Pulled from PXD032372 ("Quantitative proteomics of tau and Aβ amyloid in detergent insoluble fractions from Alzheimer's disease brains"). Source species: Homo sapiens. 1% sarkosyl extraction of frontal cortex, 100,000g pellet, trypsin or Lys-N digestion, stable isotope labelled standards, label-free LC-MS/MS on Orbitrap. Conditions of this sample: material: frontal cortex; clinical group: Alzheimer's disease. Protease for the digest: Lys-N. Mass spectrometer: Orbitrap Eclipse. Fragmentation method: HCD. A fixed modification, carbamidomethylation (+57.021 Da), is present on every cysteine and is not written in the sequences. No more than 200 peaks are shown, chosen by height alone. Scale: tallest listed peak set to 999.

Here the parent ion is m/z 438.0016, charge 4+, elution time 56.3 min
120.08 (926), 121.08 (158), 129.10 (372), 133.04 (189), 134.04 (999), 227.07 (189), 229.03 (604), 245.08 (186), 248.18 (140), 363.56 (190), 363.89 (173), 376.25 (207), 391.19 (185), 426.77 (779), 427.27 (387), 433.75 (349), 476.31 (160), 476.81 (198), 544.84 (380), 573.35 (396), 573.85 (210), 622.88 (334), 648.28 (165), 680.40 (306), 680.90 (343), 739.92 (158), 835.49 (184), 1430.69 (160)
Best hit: KNFDVGHVPIRLPRT (0.90)
Modified residues: none; Cleavages seen: 6 of 14; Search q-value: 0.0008; Neutral mass: 1747.977 Da
Fragment annotation: y7(2+) at 426.77, y8(2+) at 476.31, y9(2+) at 544.84, y9(3+) at 363.56, y10(2+) at 573.35, y11(2+) at 622.88, y12(2+) at 680.40, precursor-17(4+) at 433.75, immonium F at 120.08, immonium F 13C at 121.08, y9(3+) 13C at 363.89, y7(2+) 13C at 427.27, y10(2+) 13C at 573.85, y12(2+) 13C at 680.90